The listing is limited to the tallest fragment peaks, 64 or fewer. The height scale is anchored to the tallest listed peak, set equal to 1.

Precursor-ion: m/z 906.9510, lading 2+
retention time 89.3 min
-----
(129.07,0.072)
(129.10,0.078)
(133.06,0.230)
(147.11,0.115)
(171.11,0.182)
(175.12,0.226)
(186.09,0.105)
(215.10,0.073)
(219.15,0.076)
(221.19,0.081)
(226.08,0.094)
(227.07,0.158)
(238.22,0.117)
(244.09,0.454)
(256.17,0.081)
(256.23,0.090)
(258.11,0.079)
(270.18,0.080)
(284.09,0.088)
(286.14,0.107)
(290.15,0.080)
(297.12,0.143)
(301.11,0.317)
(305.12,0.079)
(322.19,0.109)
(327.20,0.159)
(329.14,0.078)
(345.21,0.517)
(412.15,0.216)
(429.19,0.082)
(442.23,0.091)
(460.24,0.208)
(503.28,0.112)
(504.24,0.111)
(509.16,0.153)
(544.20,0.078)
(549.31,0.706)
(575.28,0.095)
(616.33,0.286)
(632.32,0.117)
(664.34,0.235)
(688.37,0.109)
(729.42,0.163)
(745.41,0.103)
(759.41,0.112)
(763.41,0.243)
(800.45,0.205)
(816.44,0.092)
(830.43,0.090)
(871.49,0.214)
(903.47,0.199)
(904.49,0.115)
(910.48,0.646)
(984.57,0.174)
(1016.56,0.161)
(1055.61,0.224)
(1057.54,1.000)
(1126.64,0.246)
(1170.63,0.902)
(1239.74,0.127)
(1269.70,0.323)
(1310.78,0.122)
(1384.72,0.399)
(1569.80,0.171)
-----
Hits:
1. DQGQDVLFFVDNIFR: very strong
Modifications: none
Chemical formula: C83H121N21O25
Calculated mass: 1811.8842 Da
Error: +1.8 ppm
Share of listed intensity explained: 53%
Bond coverage: 12 of 14
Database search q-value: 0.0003
Explained peaks:
- 175.12: y(1)
- 186.09: int QG
- 215.10: int DV
- 226.08: b(2)-H2O
- 227.07: b(2)-NH3
- 244.09: b(2)
- 284.09: b(3)-NH3
- 301.11: b(3)
- 322.19: y(2)
- 329.14: int VDN
- 412.15: b(4)-NH3
- 442.23: int VDNI
- 544.20: b(5)
- 549.31: y(4)
- 664.34: y(5)
- 763.41: y(6)
- 910.48: y(7)
- 1057.54: y(8)
- 1170.63: y(9)
- 1269.70: y(10)
- 1384.72: y(11)
- 1569.80: y(13)

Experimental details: Source organism: Hyphomicrobium sp. MC8b. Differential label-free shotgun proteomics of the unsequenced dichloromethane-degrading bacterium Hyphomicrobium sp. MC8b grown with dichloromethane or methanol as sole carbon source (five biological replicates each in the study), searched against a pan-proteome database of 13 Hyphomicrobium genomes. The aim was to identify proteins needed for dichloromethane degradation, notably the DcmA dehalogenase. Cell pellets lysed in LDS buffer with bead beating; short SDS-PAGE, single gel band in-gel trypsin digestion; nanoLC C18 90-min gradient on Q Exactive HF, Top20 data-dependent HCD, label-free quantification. Sample conditions: strain: MC8b; material: cells; medium: mineral minimal medium; time: exponential phase; genome: PRJEB40967. Enzyme used for proteolysis: trypsin. Acquired on Q Exactive HF.